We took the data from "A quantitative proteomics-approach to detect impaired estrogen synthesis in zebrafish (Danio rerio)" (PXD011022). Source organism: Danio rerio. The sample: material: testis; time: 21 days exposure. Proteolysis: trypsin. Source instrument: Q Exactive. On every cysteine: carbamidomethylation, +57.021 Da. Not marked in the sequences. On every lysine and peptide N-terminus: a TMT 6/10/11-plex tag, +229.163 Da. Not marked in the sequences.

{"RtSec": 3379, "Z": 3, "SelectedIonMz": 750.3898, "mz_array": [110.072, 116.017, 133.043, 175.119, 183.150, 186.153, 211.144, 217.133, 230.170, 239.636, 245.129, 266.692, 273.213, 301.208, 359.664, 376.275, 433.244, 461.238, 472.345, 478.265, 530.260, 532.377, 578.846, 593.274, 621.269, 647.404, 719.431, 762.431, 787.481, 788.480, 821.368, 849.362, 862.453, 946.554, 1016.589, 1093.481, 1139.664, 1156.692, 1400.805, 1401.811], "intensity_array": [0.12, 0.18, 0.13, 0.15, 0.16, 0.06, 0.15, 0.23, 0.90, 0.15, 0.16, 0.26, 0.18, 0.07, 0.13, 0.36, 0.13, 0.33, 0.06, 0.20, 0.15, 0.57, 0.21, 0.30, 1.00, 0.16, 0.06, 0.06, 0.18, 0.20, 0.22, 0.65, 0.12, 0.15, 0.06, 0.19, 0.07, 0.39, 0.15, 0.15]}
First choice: ACCPMPFPIIADDKR
Posterior probability: 0.99
Mods: only the fixed ones; Chemical formula: C93[13C]8H163N23[15N]2O26S3; Calculated monoisotopic mass: 2248.1572 Da; Error: -4.3 ppm; Cleavages seen: 10 of 14
Marked peaks: immonium C(cam) at 133.043, y1 at 175.119, int PI-CO at 183.150, int PI at 211.144, int PF-CO at 217.133, intact tag at 230.170, int PF at 245.129, y2 2+ at 266.692, a1 at 273.213, b1 at 301.208, a2 at 433.244, b2 at 461.238, y2 at 532.377, y8 2+ at 578.846, a3 at 593.274, b3 at 621.269, y3 at 647.404, y4 at 762.431, a5 at 821.368, b5 at 849.362, y6 at 946.554, b7 at 1093.481, y8-NH3 at 1139.664, y8 at 1156.692, y10 at 1400.805, y10 iso1 at 1401.811